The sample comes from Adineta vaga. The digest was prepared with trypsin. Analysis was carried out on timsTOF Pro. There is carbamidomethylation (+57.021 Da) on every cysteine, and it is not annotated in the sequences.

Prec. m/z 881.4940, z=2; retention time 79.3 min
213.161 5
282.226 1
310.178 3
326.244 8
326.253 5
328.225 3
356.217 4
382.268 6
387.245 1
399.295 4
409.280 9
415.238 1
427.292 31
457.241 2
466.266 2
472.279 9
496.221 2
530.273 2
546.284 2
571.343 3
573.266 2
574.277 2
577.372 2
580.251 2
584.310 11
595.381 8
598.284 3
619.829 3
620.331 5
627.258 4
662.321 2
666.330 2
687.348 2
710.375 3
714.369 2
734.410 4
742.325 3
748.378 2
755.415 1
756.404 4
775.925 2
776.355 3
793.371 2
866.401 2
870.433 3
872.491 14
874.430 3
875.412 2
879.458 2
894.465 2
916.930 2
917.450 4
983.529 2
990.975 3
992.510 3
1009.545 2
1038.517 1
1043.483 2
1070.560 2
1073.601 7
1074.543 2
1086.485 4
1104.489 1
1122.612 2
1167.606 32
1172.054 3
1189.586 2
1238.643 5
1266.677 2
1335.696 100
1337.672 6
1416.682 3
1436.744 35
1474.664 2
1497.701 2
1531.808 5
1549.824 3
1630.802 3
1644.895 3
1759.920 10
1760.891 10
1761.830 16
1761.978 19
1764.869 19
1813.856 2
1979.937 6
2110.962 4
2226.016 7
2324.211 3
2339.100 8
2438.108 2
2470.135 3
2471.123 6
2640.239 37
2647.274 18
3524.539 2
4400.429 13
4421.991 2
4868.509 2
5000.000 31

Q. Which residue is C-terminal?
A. Lysine [K].

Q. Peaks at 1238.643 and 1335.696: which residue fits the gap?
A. The gap equals 97.053 and corresponds to proline (P), which has a residue mass of 97.053.

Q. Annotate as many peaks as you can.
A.
y2: 310.178
y3: 457.241
y6: 755.415
y7: 870.433
y8: 983.529
y9: 1070.560
y10: 1167.606
y10^2: 584.310
y11: 1238.643
y11^2: 619.829
y12: 1335.696
y13: 1436.744
y14: 1549.824
b2: 213.161
b3: 326.244
b4: 427.292
b6: 595.381
y13-NH3^2: 710.375
y14-H2O: 1531.808
y15-H2O: 1644.895
b4-H2O: 409.280
b6-H2O: 577.372
a4: 399.295
p-H2O^2: 872.491
p: 1761.978
internal LLT: 328.225
internal PAPSI: 466.266
internal PSIDNA: 598.284

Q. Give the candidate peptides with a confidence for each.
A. VLLTPAPSIDNALFYK (prob. 99%)

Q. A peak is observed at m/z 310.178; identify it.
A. The peak at m/z 310.178 is the ion y2, which here means the last 2 residues (YK), charge 1+.

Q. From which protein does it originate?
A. 5-formyltetrahydrofolate cyclo-ligase (EDS130_LOCUS6903, A0A813VUP9, Adineta ricciae), residues 321 to 336 (shared; other genes: 6).